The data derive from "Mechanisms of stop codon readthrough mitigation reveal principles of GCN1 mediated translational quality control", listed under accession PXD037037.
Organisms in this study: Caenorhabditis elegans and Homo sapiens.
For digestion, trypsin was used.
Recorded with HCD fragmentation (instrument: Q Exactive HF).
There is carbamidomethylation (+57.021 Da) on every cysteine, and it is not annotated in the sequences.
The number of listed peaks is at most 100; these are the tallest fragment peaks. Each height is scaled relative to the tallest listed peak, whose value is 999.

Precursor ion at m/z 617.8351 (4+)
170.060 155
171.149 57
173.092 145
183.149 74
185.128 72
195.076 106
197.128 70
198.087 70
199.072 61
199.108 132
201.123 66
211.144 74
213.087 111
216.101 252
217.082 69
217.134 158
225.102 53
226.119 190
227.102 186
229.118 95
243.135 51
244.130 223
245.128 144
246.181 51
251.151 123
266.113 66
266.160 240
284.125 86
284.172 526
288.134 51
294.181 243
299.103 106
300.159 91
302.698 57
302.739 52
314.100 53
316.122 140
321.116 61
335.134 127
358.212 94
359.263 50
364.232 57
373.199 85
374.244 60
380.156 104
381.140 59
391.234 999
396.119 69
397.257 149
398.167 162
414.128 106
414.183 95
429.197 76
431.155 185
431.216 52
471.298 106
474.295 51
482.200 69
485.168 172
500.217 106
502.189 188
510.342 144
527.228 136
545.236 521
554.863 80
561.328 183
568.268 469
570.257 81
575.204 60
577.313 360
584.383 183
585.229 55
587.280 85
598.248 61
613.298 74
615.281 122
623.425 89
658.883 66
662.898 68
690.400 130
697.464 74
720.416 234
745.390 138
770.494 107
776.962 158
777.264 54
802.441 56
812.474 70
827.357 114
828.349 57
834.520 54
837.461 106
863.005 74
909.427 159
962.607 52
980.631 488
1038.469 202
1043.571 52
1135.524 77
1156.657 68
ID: WEDAIETALDTDKPIFLLIHK (0.99)
Modifications: none; Elemental formula: C115H178N26O34; Explained intensity: 30%; Backbone bonds with an ion: 15 of 20; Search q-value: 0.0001; Protein: Thioredoxin domain-containing protein (txdc-12.1, Q9NA78); Location: 42-62; Residues the ladder does not order: W1-D3, T11-D12, P14-I15, H20-K21
Peak labels: y2-H2O = 266.160; y2 = 284.172; a2 = 288.134; internal-DAI = 300.159; internal-PIF = 358.212; internal-LIH = 364.232; internal-IFL = 374.244; y3 = 397.257; internal-EDAI = 429.197; b3 = 431.155; internal-PIFL = 471.298; b4 = 502.189; y4 = 510.342; y9²⁺ = 554.863; internal-PIFLL = 584.383; a5 = 587.280; b5 = 615.281; y5 = 623.425; y11²⁺ = 662.898; internal-PIFLLI = 697.464; y12²⁺ = 720.416; y6 = 770.494; y13²⁺ = 776.962; y14²⁺ = 812.474; b7-H2O = 827.357; y15²⁺ = 863.005; y8 = 980.631